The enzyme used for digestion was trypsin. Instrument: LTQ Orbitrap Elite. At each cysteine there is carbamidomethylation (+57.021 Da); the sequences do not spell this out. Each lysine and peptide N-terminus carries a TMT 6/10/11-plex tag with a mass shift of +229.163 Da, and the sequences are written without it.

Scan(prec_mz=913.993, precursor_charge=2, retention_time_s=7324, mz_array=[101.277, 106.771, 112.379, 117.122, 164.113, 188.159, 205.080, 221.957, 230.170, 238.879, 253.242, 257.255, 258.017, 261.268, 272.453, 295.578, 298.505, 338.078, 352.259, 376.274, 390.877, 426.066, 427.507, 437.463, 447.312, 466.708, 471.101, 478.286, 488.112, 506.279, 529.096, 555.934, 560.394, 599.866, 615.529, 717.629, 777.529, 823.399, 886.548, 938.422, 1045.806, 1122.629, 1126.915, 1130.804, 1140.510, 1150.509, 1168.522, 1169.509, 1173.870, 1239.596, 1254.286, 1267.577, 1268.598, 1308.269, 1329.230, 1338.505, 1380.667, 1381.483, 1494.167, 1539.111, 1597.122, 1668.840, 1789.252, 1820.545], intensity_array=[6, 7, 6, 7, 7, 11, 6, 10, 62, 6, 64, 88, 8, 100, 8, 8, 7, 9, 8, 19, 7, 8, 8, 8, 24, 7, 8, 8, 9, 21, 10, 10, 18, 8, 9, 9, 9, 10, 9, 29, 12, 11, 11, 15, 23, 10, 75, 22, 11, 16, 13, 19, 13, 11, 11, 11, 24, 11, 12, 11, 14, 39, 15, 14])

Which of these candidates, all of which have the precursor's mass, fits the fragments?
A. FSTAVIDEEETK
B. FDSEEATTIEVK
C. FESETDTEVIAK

The answer is C. In terms of matched b and y ions, the counts are 1 for A, 1 for B and 9 for C.

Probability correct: 99%
Marked peaks: 1168.522 -> b8, 230.170 -> cleaved tag, 938.422 -> b6, 1380.667 -> b10, 447.312 -> y2, 506.279 -> b2, 1267.577 -> b9, 376.274 -> y1, 560.394 -> y3, 1239.596 -> a9, 823.399 -> b5, 1150.509 -> b8-H2O, 478.286 -> a2